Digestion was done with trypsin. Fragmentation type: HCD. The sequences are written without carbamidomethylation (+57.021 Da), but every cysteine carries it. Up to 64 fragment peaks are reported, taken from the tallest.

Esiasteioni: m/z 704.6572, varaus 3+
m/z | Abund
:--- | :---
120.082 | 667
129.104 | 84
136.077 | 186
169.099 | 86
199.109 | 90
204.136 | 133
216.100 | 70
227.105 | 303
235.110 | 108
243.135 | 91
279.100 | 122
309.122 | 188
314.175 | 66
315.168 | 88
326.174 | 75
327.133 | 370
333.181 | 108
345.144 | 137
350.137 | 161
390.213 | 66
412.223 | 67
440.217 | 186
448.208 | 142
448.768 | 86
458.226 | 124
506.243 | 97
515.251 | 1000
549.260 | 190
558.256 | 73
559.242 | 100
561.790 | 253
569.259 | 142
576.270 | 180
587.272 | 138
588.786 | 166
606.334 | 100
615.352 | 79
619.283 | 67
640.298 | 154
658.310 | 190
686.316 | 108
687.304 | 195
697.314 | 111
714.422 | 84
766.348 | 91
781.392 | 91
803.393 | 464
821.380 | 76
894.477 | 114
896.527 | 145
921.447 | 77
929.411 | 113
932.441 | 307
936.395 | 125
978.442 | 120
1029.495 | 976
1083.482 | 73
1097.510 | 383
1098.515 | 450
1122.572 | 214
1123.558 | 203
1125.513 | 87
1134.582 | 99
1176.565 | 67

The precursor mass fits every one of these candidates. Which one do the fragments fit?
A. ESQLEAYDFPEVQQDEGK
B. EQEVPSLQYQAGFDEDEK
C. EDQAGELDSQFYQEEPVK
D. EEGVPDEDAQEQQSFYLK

Answer: A
b and y ions that find a matching peak: 17 for A, 0 for B, 0 for C and 0 for D.

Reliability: 99%
Labelled peaks:
mz,ion
120.082,Imm-F
129.104,y1-H2O
136.077,Imm-Y
199.109,internal-PE-CO
204.136,y2
216.100,internal-SQ
227.105,internal-PE
235.110,internal-AY
243.135,internal-LE
279.100,internal-YD
314.175,internal-LEA
315.168,y3-H2O
326.174,internal-PEV
327.133,b3-H2O
333.181,y3
345.144,b3
350.137,internal-AYD
440.217,b4-H2O
448.208,y4
458.226,b4
506.243,y9-H2O 2+
515.251,y9 2+
558.256,y5-H2O
559.242,y5-NH3
569.259,b5-H2O
576.270,y5
587.272,b5
588.786,y10 2+
640.298,b6-H2O
658.310,b6
686.316,y6-H2O
687.304,y6-NH3
803.393,y7
821.380,b7
932.441,y8
936.395,b8
1029.495,y9
1083.482,b9
1176.565,y10